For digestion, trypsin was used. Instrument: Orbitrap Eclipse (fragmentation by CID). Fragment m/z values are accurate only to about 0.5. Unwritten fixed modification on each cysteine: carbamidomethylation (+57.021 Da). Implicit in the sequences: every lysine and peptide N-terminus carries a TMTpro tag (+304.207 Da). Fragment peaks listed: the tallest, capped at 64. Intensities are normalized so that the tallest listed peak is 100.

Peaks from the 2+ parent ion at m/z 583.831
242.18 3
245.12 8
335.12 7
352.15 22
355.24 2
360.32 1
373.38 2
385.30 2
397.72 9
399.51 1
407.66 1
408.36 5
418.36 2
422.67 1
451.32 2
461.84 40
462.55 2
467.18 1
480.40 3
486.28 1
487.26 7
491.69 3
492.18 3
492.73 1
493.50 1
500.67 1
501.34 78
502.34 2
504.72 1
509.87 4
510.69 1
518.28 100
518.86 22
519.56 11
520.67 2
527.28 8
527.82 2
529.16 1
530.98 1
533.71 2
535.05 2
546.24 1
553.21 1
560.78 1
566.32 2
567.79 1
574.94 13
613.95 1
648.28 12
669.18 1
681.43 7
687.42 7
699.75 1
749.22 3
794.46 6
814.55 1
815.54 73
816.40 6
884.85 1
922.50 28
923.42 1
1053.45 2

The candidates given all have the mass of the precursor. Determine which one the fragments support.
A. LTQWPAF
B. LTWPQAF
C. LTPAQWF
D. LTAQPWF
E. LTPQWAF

Best fit: C
For the b and y ions, the match counts are 5 for A, 5 for B, 8 for C, 6 for D and 4 for E.

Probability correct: 85%
Fragment ions:
ion	m/z
y2	352.15
y3	480.40
y5	648.28
y6	749.22
b1	418.36
b2	519.56
b4	687.42
b5	815.54
y2-NH3	335.12
b2-H2O	501.34
precursor-H2O^2	574.94
b2-H2O isotope	502.34
b2 isotope	520.67
b5 isotope	816.40